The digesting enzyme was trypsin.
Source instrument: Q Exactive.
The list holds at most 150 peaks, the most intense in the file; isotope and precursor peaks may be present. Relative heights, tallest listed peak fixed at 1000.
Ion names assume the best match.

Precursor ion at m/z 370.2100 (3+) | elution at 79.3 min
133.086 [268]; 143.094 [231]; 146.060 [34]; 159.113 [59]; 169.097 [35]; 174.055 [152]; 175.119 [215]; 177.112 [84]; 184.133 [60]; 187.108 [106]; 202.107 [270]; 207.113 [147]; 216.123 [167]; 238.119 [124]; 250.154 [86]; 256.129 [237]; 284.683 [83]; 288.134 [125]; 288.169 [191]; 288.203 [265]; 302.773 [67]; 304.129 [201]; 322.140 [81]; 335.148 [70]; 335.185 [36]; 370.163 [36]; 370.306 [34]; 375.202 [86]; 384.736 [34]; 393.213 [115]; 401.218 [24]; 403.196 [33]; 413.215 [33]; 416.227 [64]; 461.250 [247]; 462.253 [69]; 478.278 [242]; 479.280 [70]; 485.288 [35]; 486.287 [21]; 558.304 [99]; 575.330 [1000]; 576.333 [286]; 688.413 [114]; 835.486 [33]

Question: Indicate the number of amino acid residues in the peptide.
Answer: It has 9 residues.

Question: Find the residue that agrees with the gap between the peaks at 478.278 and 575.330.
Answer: The interval measures 97.052 and matches proline (P), residue mass 97.053.

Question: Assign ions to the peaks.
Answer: y_1 +R (175.119), y_2 +I (288.203), y_3 +W(kyn) (478.278), y_4 +P (575.330), y_4²⁺ (288.169), y_5 +L (688.413), y_6 +F (835.486), b_2 +VS (187.108), y_3-NH3 (461.250), y_4-NH3 (558.304), b_2-H2O (169.097), b_3-H2O (256.129), b_4-H2O (403.196), a_2 (159.113), int. PW(kyn) (288.134), int. SSF-H2O (304.129), int. SSF (322.140), int. LPW(kyn) (401.218), y_3-NH3 iso1 (462.253), y_3 iso1 (479.280), y_4 iso1 (576.333)

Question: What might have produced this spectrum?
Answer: VSSFLPW(kyn)IR
Estimated confidence: 90%

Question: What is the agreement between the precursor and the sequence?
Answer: Taking 370.2098 as the calculated m/z, the error equals +0.4 ppm.

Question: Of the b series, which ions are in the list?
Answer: b2.